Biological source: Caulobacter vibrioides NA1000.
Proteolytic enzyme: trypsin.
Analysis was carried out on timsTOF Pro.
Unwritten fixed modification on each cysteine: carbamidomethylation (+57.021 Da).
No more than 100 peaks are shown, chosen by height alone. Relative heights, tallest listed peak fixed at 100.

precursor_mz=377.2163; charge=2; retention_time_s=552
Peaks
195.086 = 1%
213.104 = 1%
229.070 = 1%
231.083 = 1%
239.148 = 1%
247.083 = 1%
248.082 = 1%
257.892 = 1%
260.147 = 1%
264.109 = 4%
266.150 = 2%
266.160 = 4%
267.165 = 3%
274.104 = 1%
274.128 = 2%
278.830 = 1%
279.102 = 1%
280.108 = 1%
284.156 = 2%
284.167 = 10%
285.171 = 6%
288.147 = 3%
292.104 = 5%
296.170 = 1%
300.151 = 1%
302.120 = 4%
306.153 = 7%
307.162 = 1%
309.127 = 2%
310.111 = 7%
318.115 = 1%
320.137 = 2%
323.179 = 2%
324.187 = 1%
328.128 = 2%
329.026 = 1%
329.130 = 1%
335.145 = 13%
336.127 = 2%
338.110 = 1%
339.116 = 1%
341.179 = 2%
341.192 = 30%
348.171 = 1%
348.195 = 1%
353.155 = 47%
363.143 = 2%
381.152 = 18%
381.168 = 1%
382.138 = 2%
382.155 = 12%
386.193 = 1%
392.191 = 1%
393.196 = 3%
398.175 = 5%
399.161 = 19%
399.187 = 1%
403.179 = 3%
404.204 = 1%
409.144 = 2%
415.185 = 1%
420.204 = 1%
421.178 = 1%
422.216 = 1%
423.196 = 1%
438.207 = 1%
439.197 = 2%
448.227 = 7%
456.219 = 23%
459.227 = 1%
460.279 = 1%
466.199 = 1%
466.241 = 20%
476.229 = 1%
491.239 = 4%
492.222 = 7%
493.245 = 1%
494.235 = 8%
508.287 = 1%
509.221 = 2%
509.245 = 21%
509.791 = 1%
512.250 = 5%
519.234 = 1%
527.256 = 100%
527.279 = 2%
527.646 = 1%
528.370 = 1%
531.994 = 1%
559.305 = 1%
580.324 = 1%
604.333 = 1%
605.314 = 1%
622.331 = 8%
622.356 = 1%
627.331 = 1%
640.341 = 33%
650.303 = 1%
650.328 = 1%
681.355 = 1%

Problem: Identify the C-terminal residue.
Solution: Lysine [K].

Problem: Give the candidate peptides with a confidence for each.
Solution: LIADGHK
Reliability: 99%

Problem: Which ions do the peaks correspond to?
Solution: 284.167 -> y2 +HK; 341.192 -> y3 +G; 456.219 -> y4 +D; 527.256 -> y5 +A; 640.341 -> y6 +I; 266.160 -> y2-H2O; 323.179 -> y3-H2O; 438.207 -> y4-H2O; 439.197 -> y4-NH3; 509.245 -> y5-H2O; 622.331 -> y6-H2O; 195.086 -> int. GH; 381.152 -> int. ADGH

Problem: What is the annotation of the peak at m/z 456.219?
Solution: The peak at m/z 456.219 is assigned to y4, which represents the last 4 residues (DGHK), charge 1+.

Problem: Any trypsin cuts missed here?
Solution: Missed sites: 0.

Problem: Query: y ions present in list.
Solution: y2, y3, y4, y5 and y6.